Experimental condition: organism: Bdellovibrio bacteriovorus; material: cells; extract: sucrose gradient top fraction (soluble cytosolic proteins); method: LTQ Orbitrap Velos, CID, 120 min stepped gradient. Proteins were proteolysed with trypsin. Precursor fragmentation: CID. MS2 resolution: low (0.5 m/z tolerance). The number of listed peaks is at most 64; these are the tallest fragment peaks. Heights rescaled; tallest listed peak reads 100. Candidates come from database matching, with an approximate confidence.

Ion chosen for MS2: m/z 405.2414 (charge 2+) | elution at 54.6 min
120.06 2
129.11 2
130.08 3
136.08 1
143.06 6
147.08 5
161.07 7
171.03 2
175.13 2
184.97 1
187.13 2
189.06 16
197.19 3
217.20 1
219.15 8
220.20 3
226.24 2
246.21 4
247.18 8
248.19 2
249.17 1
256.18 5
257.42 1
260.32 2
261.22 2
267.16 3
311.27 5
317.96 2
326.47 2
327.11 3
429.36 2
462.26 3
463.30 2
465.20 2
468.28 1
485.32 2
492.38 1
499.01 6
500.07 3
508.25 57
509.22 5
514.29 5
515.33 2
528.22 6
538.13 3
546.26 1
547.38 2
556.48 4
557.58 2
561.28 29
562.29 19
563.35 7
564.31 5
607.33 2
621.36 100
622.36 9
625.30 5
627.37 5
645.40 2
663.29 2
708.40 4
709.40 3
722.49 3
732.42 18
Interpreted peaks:
  147.08 y1 +K
  246.21 y2 +V
  508.25 y4 +YV
  621.36 y5 +I
  722.49 y6 +T
  189.06 b2 +ST
  564.31 b5 +IYV
  663.29 b6 +V
  130.08 y1-NH3
  161.07 a2
  509.22 y4 iso1
  622.36 y5 iso1
Call: STIYVVK (99%)
Mods: none; Elemental formula: C38H64N8O11; Intensity explained: 50%; Bond coverage: 5 of 6; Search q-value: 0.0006; Observed mass: 808.468 Da; Order not fixed by the main ion series: Y4-V5